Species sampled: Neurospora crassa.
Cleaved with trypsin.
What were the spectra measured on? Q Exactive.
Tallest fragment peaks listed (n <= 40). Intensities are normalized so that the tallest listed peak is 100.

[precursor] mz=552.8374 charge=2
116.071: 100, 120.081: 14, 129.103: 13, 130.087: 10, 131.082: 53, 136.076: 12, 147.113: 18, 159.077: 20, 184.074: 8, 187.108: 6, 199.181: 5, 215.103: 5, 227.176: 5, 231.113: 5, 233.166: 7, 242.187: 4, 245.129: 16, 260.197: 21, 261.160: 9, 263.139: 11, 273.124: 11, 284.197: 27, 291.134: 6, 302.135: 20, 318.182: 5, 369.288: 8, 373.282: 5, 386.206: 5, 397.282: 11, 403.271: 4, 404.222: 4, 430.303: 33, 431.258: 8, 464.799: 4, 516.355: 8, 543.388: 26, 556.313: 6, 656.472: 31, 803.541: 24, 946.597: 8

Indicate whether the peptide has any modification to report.
Yes, it bears methylation on E3.

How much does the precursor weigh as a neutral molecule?
1103.660 Da, where the mass equals 2 times (m/z − 1.00728).

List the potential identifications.
SAE(+14.02)FLLGLLK (highly likely)

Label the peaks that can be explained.
m/z 131.082: a2
m/z 430.303: y4
m/z 656.472: y6
m/z 284.197: int(LLG)
m/z 543.388: y5
m/z 803.541: y7
m/z 260.197: y2
m/z 302.135: b3
m/z 159.077: b2
m/z 147.113: y1
m/z 120.081: imm. F
m/z 129.103: y1-18
m/z 263.139: int(E(+14.02)F-28)
m/z 273.124: int(E(+14.02)F-18)
m/z 397.282: int(LLGL)
m/z 130.087: y1-17
m/z 261.160: int(FL)
m/z 946.597: y8
m/z 233.166: int(FL-28)
m/z 291.134: int(E(+14.02)F)
m/z 187.108: int(AE(+14.02)-28)
m/z 215.103: int(AE(+14.02))
m/z 373.282: y3
m/z 227.176: int(LL)
m/z 199.181: int(LL-28)
m/z 386.206: int(E(+14.02)FL-18)
m/z 404.222: int(E(+14.02)FL)
m/z 464.799: y8-18(2+)
m/z 242.187: y2-18

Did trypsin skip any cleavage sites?
Zero.

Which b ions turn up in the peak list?
b2 and b3.

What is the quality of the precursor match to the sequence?
The expected m/z is 552.8368, making the error +1.1 ppm.